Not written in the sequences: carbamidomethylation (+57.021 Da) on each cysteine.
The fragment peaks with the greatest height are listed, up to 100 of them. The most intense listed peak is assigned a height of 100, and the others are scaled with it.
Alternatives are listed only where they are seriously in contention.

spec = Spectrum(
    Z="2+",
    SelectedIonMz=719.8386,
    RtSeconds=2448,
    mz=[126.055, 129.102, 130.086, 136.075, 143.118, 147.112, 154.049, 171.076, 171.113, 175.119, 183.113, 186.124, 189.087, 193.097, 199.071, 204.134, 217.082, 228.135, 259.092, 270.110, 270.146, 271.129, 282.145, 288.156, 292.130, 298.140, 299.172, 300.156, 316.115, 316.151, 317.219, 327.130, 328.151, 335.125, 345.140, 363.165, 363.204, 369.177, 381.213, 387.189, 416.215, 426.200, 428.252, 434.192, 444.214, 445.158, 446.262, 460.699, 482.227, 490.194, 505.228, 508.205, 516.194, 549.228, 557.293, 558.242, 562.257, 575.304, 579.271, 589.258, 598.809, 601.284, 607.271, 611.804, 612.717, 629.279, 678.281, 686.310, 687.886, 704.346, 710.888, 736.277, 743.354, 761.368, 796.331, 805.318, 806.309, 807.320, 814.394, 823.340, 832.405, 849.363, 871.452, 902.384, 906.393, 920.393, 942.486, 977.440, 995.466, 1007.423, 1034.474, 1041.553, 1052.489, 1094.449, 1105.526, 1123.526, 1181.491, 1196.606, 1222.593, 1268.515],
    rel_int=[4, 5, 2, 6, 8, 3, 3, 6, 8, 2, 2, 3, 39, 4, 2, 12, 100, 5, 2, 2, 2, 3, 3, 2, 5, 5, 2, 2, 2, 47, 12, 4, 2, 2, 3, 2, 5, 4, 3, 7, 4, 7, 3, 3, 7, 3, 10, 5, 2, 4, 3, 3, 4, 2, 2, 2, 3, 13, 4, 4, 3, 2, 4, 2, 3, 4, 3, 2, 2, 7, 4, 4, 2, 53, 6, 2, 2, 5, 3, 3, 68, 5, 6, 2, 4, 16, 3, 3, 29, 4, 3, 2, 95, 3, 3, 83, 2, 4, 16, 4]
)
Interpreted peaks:
129.10: y1-H2O
130.09: y1-NH3
136.08: immonium Y
143.12: int VA-CO
147.11: y1
171.11: int VA
186.12: y2-H2O
189.09: a2
199.07: b2-H2O
204.13: y2
217.08: b2
228.14: int VAG
259.09: int EE
282.15: int EVA-H2O
288.16: a3
292.13: int AGY
298.14: b3-H2O
300.16: int EVA
316.12: int GEE
316.15: b3
317.22: y3
363.17: int AGYA
369.18: b4-H2O
387.19: b4
416.22: a5
426.20: b5-H2O
428.25: y4-H2O
444.21: b5
445.16: int GEEE
446.26: y4
557.29: y5-H2O
575.30: y5
589.26: b6-H2O
607.27: b6
611.80: y12++
704.35: y6
743.35: y7-H2O
761.37: y7
814.39: y8-H2O
832.41: y8
995.47: y9
1034.47: y10-H2O
1052.49: y10
1105.53: y11-H2O
1123.53: y11
1222.59: y12
Suggested sequence: SEVAGYAGEEELGK (prob. 0.99)
Mods: none; Molecular formula: C61H95N15O25; Calculated mass: 1437.6624 Da; Precursor error: +0.2 ppm; Share of listed intensity explained: 79%; Cleavages seen: 12 of 13; Protein match: Malate dehydrogenase (KIW84_044187, A0A9D5AQ33); Species: Pisum sativum; Order taken from the database: S1-E2

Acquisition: The material is from Lathyrus oleraceus. Sample details: material: chloroplast membrane fraction; extract: sucrose gradient membrane fraction, in-gel tryptic digest. Proteolytic enzyme: trypsin. Spectra from Orbitrap Eclipse.